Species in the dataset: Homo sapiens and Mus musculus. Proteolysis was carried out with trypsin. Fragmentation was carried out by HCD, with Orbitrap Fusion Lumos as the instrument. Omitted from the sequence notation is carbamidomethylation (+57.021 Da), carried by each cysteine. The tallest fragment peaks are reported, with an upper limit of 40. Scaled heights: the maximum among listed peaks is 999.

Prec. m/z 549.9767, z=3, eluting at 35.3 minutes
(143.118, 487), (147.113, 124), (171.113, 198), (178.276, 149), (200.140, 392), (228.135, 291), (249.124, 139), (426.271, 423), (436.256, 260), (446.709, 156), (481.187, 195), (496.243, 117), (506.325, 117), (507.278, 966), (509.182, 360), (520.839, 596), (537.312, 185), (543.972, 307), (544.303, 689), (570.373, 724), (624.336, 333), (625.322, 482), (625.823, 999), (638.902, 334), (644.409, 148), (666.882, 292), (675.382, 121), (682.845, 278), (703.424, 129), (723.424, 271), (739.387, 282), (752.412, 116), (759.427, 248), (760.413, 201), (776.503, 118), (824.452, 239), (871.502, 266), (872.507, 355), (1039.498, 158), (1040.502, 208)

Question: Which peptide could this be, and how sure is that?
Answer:
* (pyro)-QMEHVQRVLQRLK - very high, 99%

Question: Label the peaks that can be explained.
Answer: 147.113 is y1; 200.140 is y3-NH3++; 426.271 is y10+++; 446.709 is b7++; 481.187 is a4; 496.243 is b8++; 509.182 is b4; 520.839 is y8++; 543.972 is precursor-H2O+++; 544.303 is precursor-NH3+++; 570.373 is y9++; 638.902 is y10++; 703.424 is y11++